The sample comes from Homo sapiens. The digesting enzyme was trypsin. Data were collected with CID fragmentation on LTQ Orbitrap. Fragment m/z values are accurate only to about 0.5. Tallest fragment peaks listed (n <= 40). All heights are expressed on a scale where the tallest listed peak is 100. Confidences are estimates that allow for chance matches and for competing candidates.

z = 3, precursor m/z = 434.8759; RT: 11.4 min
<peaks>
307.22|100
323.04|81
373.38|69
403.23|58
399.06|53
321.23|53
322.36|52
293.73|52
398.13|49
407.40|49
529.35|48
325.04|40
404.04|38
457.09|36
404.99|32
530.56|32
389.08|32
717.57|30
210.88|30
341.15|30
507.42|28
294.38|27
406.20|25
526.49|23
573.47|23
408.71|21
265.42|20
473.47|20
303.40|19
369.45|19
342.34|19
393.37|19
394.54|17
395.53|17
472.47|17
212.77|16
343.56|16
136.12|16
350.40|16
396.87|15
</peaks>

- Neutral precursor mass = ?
  Multiplying (m/z − 1.00728) by 3 gives a neutral mass of 1301.606 Da.

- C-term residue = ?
  Lysine, i.e. K.

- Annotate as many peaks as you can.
  m/z 136.12: immonium Y
m/z 293.73: b4^2
m/z 294.38: b2
m/z 350.40: y7-H2O^2
m/z 373.38: y3
m/z 472.47: y4
m/z 573.47: y5
m/z 717.57: y7

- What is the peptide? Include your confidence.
  RHYEGSTVPEK [confident]

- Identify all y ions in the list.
  y3, y4, y5 and y7.

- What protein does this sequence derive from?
  Haptoglobin (HP, P00738), residues 311 to 321.